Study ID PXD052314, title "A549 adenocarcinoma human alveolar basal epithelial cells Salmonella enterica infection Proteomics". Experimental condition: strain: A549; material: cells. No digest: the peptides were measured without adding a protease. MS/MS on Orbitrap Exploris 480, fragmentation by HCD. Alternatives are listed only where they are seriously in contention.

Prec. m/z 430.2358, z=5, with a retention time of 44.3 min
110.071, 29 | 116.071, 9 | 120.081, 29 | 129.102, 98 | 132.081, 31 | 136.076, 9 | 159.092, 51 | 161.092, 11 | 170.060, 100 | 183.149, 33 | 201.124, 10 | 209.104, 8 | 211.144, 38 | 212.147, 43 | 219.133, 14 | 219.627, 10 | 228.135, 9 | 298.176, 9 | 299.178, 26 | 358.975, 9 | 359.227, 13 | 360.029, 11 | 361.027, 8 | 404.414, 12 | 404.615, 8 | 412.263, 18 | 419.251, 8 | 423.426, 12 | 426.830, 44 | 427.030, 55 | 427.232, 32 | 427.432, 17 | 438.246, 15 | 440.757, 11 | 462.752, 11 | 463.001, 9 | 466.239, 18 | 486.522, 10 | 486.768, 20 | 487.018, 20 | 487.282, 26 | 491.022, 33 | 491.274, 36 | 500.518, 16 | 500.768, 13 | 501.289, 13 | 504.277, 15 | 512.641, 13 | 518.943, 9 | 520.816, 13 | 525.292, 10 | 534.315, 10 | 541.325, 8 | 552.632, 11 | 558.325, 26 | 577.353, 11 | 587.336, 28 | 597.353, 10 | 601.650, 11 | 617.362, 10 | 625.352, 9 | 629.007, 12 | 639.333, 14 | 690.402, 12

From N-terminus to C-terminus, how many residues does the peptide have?
Peptide length = 18 residues.

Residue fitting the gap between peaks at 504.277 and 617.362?
A residue mass of 113.084, that of leucine or isoleucine (L/I), matches the observed gap of 113.085.

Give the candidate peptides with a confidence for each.
WSNSHRPELVRPALERSL 99%

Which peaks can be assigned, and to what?
219.133 y2 | 504.277 y4 | 617.362 y5 | 520.816 y9²⁺ | 577.353 y10²⁺ | 690.402 y12²⁺ | 512.641 y13³⁺ | 558.325 y14³⁺ | 587.336 y15³⁺ | 625.352 y16³⁺ | 201.124 y2-H2O | 426.830 precursor-NH3⁵⁺ | 110.071 imm(H) | 159.092 imm(W) | 427.030 precursor-NH3⁵⁺ isotope | 427.232 precursor-NH3⁵⁺ 2nd isotope | 427.432 precursor-NH3⁵⁺ 3rd isotope

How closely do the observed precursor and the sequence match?
Calculated m/z: 430.2352; error: +1.4 ppm.

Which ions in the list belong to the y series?
y2, y4, y5, y9, y10, y12, y13, y14, y15 and y16.

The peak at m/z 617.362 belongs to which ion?
That's y5 at m/z 617.362, in other words the last 5 residues (LERSL), charge 1+.

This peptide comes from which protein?
Aldo-keto reductase family 1 member C2 (AKR1C2, P52895, Homo sapiens), residues 86 to 103.